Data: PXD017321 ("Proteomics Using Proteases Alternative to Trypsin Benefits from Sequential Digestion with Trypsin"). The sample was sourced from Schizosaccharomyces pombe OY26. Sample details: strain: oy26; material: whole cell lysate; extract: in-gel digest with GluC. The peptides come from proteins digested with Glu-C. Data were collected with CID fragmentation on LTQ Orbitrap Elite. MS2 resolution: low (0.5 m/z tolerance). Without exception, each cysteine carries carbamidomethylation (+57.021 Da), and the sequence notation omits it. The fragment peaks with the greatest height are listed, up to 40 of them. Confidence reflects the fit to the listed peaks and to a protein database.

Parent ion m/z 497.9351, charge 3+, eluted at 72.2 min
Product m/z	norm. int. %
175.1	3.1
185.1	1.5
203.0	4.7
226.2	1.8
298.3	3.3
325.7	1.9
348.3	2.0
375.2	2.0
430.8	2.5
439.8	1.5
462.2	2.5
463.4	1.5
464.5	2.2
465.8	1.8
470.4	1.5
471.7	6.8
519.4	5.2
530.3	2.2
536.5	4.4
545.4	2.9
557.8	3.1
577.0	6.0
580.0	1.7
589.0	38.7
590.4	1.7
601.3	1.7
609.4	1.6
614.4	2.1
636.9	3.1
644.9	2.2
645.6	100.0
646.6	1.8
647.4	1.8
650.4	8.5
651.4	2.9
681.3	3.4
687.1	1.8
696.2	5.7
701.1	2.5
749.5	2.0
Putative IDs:
  TTISEPNVMMKLK (confidence 99%)
PTMs: none | Elemental formula: C64H114N16O20S2 | Calculated monoisotopic mass: 1490.7837 Da | Precursor error: -0.1 ppm | Matched intensity: 71% | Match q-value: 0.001 | Protein: Ribosome-associated molecular chaperone sks2 (sks2, Q10284) | Protein positions: 554-566 | Observed mass: 1490.783 Da | Peptide ends: one end was not made by the enzyme | Order not fixed by the main ion series: E5-N7, M10-K13
Interpreted peaks: a2 (175.1) | b2 (203.0) | b3-H2O (298.3) | y4 (519.4) | y9 2+ (545.4) | y10 2+ (589.0) | y11 2+ (645.6) | y5 (650.4) | y5 M+1 (651.4) | y12 2+ (696.2) | y6 (749.5)